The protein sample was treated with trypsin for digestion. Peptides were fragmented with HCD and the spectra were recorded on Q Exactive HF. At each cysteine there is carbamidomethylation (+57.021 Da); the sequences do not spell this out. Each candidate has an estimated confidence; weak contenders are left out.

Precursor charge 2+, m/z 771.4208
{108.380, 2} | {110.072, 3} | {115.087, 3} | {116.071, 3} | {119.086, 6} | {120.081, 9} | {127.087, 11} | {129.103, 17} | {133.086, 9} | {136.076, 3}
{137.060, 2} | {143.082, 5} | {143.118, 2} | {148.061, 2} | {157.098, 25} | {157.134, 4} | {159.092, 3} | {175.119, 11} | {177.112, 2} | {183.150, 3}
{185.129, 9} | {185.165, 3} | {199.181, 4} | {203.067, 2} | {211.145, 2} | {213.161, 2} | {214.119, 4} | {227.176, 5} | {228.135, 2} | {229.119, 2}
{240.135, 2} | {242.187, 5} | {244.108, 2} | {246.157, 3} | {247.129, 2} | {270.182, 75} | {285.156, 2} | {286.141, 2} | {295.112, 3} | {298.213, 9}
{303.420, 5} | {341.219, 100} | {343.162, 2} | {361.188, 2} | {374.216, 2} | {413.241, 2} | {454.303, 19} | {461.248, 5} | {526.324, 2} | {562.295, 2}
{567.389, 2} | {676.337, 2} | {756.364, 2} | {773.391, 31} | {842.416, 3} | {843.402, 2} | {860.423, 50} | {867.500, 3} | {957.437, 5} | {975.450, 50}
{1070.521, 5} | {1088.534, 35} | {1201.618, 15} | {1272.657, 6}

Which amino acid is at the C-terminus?
Arginine [R].

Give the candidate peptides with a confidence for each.
[Carbamyl]-LLALLDSPNTSQAR
Posterior probability: 90%
Could also be: none in contention

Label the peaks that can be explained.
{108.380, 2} ? | {110.072, 3} ? | {115.087, 3} ? | {116.071, 3} ? | {119.086, 6} ? | {120.081, 9} ? | {127.087, 11} ? | {129.103, 17} a1 | {133.086, 9} ? | {136.076, 3} ?
{137.060, 2} ? | {143.082, 5} ? | {143.118, 2} ? | {148.061, 2} ? | {157.098, 25} b1 | {157.134, 4} internal LA-CO | {159.092, 3} ? | {175.119, 11} y1 | {177.112, 2} ? | {183.150, 3} ?
{185.129, 9} internal LA | {185.165, 3} ? | {199.181, 4} internal LL-CO | {203.067, 2} internal DS | {211.145, 2} ? | {213.161, 2} ? | {214.119, 4} ? | {227.176, 5} internal LL | {228.135, 2} ? | {229.119, 2} internal LD
{240.135, 2} ? | {242.187, 5} a2 | {244.108, 2} ? | {246.157, 3} y2 | {247.129, 2} ? | {270.182, 75} b2 | {285.156, 2} ? | {286.141, 2} ? | {295.112, 3} ? | {298.213, 9} internal LAL
{303.420, 5} ? | {341.219, 100} b3 | {343.162, 2} ? | {361.188, 2} ? | {374.216, 2} y3 | {413.241, 2} internal ALLD | {454.303, 19} b4 | {461.248, 5} y4 | {526.324, 2} ? | {562.295, 2} y5
{567.389, 2} b5 | {676.337, 2} y6 | {756.364, 2} y7-NH3 | {773.391, 31} y7 | {842.416, 3} y8-H2O | {843.402, 2} y8-NH3 | {860.423, 50} y8 | {867.500, 3} ? | {957.437, 5} y9-H2O | {975.450, 50} y9
{1070.521, 5} y10-H2O | {1088.534, 35} y10 | {1201.618, 15} y11 | {1272.657, 6} y12

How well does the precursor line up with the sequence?
The deviation from the calculated m/z of 771.4177 is +4.0 ppm.

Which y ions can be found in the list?
y1, y2, y3, y4, y5, y6, y7, y8, y9, y10, y11 and y12.